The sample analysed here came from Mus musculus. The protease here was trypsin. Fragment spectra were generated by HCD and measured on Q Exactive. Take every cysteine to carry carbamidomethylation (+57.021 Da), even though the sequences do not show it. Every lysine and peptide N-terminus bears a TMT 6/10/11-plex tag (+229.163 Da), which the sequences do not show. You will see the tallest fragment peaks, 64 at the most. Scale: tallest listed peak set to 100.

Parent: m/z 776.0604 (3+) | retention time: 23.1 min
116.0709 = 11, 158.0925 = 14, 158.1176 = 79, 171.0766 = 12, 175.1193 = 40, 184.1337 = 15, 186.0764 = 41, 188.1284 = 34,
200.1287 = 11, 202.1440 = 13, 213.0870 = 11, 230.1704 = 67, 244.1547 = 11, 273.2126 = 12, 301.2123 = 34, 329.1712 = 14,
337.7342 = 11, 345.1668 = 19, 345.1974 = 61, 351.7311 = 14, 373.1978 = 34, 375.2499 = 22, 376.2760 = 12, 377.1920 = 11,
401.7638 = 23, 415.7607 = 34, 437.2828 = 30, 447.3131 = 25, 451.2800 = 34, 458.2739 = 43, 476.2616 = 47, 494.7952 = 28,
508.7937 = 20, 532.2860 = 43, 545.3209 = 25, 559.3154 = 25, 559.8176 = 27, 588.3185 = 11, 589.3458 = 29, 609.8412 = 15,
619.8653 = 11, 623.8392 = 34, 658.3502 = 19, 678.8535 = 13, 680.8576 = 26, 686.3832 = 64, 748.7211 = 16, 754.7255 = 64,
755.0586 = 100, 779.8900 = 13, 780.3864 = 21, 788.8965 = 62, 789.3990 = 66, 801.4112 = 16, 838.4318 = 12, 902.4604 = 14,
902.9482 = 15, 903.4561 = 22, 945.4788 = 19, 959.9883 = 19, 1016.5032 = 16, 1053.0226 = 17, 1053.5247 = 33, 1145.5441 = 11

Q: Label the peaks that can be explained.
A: [(158.0925, "y1-NH3"), (175.1193, "y1"), (230.1704, "whole tag"), (345.1974, "b1"), (351.7311, "b2++"), (415.7607, "b3++"), (451.2800, "b4++"), (458.2739, "y4-CH4SO"), (494.7952, "b5++"), (559.3154, "b6++"), (559.8176, "b6++ isotope"), (623.8392, "b7++"), (680.8576, "b8++"), (686.3832, "y6-CH4SO"), (754.7255, "precursor-CH4SO+++"), (755.0586, "precursor-CH4SO+++ isotope"), (779.8900, "b10-H2O++"), (780.3864, "b10-NH3++"), (788.8965, "b10++"), (789.3990, "b10++ isotope"), (801.4112, "y7-CH4SO"), (838.4318, "b11++"), (902.4604, "y8-CH4SO"), (902.9482, "b12++"), (903.4561, "b12++ isotope"), (1016.5032, "y9-CH4SO"), (1145.5441, "y10-CH4SO")]

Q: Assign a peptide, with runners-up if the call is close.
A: DKQASEENTDVETVM[+15.9949]R
Assignment confidence: secure

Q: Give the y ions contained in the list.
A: y1.

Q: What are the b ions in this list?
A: b1, b2, b3, b4, b5, b6, b7, b8, b10, b11 and b12.

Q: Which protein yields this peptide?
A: Supervillin (Svil, Q8K4L3), residues 993 to 1008.